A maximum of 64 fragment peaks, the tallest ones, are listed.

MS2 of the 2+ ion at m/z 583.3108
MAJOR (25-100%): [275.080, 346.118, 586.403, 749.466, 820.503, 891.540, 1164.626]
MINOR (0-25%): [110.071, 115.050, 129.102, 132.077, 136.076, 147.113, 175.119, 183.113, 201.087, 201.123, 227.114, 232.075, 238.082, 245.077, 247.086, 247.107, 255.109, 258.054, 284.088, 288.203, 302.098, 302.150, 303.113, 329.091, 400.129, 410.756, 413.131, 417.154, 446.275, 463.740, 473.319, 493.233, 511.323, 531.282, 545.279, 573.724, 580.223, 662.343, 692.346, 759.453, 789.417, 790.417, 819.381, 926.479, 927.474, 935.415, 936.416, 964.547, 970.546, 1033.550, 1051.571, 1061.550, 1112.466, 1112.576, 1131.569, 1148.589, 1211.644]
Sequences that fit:
- NC[Carbamidomethyl]AAYLK[Carbamidomethyl]LR (confidence 0.90)
Chemical formula: C50H84N16O14S; Theoretical neutral mass: 1164.6074 Da; Precursor mass error: -0.3 ppm; Share of listed intensity explained: 66%; Bonds covered: 8 of 8; Residues the ladder does not order: none
Interpreted peaks:
- 175.119: y1
- 288.203: y2
- 473.319: y3
- 586.403: y4
- 749.466: y5
- 820.503: y6
- 410.756: y6++
- 891.540: y7
- 446.275: y7++
- 1051.571: y8
- 275.080: b2
- 346.118: b3
- 417.154: b4
- 580.223: b5
- 258.054: b2-NH3
- 329.091: b3-NH3
- 400.129: b4-NH3
- 247.086: a2
- 232.075: C[Carbamidomethyl]A internal
- 303.113: C[Carbamidomethyl]AA internal
- 136.076: Y immonium

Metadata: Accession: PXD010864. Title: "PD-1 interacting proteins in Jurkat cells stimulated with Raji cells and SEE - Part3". The specimen is from Homo sapiens. Sample conditions: strain: Jurkat T cells with Raji B cells; material: cell lysate; extract: Strep-Tactin affinity purification of PD-1 complexes. Enzyme: trypsin. The instrument in this experiment was Orbitrap Fusion Lumos. These are deconvoluted peaks, so an ion of higher charge, the precursor included, can appear at its 1+ m/z.